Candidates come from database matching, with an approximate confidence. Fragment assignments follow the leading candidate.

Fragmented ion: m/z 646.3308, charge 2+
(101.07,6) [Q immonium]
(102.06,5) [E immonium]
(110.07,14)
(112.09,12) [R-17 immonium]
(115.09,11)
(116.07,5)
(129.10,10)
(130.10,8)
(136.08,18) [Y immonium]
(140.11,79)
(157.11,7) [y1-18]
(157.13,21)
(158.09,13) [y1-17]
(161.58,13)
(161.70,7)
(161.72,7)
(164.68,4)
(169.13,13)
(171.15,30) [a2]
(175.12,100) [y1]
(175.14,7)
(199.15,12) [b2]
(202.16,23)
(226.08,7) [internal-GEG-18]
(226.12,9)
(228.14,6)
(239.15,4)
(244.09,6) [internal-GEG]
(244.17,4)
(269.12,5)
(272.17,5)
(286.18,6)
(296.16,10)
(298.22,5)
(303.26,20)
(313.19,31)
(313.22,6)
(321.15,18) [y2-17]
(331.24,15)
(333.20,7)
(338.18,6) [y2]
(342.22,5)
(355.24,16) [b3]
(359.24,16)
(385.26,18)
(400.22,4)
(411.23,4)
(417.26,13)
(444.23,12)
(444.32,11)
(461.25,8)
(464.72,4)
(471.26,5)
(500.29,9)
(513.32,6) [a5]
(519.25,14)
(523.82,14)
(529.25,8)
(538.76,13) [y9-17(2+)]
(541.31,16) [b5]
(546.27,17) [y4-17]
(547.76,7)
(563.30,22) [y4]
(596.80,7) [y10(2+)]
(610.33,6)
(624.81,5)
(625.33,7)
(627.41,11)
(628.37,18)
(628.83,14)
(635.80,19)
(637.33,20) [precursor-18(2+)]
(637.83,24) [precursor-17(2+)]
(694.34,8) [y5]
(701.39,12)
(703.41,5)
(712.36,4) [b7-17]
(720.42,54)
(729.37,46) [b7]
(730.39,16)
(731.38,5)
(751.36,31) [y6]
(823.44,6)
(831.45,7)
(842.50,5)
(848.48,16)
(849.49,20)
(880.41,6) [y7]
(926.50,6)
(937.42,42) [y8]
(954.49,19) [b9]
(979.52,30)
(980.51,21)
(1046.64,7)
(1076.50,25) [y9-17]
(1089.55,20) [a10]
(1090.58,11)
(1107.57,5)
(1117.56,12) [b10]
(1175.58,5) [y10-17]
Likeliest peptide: VVRGEGMPQYR 99%
Monoisotopic mass: 1290.6503 Da
Protein: DnaJ homolog subfamily A member 2 (DNAJA2, O60884)
Location: 311-321
Taxon: Homo sapiens
Precursor neutral mass: 1290.647 Da

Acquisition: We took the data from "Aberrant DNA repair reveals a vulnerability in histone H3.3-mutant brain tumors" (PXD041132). organism=Homo sapiens. Sample details: strain: U2OS; material: cells (histone gel bands from total extract). Proteins were proteolysed with trypsin. MS2 spectra: HCD, acquired on Q Exactive HF.